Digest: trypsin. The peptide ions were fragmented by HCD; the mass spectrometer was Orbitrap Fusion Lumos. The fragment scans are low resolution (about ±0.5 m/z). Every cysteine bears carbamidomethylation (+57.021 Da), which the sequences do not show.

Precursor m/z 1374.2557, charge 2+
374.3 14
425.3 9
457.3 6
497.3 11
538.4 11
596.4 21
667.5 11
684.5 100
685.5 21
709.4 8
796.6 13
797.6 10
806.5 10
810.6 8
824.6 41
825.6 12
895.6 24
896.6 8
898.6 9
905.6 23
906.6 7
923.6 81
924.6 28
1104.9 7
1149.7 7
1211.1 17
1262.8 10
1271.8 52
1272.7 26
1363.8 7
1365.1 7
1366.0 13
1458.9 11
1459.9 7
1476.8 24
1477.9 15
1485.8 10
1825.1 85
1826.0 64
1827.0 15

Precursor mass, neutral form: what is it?
By the relation M = (m/z − 1.00728) × 2, M is 2746.497 Da.

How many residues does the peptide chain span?
Residue count: 24.

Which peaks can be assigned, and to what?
{"y3": 374.3, "y6": 684.5, "y7": 797.6, "y8": 898.6, "y11": 1271.8, "y13": 1485.8, "y16": 1825.1, "y19^2+": 1104.9, "y21^2+": 1211.1, "b4": 425.3, "b7": 824.6, "b8": 923.6, "b10": 1149.7, "b11": 1262.8, "b12": 1363.8, "b13": 1476.8, "y6-17": 667.5, "b7-18": 806.5, "b8-18": 905.6, "b13-18": 1458.9, "a7": 796.6, "a8": 895.6, "y6 isotope": 685.5, "b7 isotope": 825.6, "b8 isotope": 924.6, "y11 isotope": 1272.7, "b13 isotope": 1477.9, "y16 isotope": 1826.0}

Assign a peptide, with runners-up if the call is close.
LTLPDFHVPEITIPEFTIPNVNLK (near certain, 99%)

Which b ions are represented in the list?
b4, b7, b8, b10, b11, b12 and b13.